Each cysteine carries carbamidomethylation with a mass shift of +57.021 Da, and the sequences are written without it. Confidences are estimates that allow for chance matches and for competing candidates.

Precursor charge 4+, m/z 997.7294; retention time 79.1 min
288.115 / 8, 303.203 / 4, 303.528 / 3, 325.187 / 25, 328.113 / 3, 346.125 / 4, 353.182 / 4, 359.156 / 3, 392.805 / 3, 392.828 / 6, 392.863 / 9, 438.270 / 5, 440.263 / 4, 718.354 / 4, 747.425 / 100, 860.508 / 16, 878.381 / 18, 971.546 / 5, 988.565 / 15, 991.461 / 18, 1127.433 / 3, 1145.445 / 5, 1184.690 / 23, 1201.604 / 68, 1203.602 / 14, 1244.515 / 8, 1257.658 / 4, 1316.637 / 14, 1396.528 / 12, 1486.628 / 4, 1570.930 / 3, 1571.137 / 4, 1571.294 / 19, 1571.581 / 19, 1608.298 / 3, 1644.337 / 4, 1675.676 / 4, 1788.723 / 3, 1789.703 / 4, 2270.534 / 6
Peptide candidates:
  EAGIEEEEEEVIEKEIMNLDTEDEPVQIPSTTTLK - tentative
Precursor neutral mass: 3986.888 Da
Fragment ions:
internal PVQ: 325.187
internal DTE-H2O: 328.113
internal DTE: 346.125
b(4)-H2O: 353.182
internal PVQI: 438.270
y(7): 747.425
y(8): 860.508
y(9)-NH3: 971.546
y(9): 988.565
b(10)-H2O: 1127.433
b(10): 1145.445
y(11): 1184.690
b(11): 1244.515
b(13): 1486.628

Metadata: The sample was prepared from Schistosoma mansoni. Sample conditions: material: esophageal fragment; time: adult, 45 days after mouse infection. The proteins were cleaved with trypsin.